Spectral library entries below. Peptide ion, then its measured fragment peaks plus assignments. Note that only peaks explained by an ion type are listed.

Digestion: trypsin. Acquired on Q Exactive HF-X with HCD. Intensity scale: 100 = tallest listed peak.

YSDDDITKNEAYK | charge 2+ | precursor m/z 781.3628
129.104 45 y1-H2O
130.088 22 y1-NH3
136.077 100 immonium Y
147.115 50 y1
203.069 4 internal SD
223.111 36 a2
230.152 4 internal TK
233.095 5 b2-H2O
251.106 29 b2
292.169 5 y2-H2O
310.180 39 y2
315.134 6 internal NEA
318.097 5 internal SDD
346.092 10 internal DDD
348.123 8 b3-H2O
366.134 9 b3
381.221 18 y3
433.125 16 internal SDDD
481.162 12 b4
483.772 3 y8++
510.263 7 y4
541.287 10 y9++
578.179 7 b5-H2O
596.190 26 b5
598.801 22 y10++
606.295 6 y5-H2O
624.306 22 y5
656.315 31 y11++
681.279 8 a6
690.826 6 y12-H2O++
699.831 49 y12++
709.275 6 b6
752.403 20 y6
772.361 19 precursor-H2O++
810.321 3 b7
853.452 56 y7
966.538 18 y8
1081.566 15 y9
1181.510 7 b10
1196.593 10 y10
1252.548 14 b11
1311.621 16 y11
1398.649 8 y12
1415.617 6 b12
Match probability: 0.99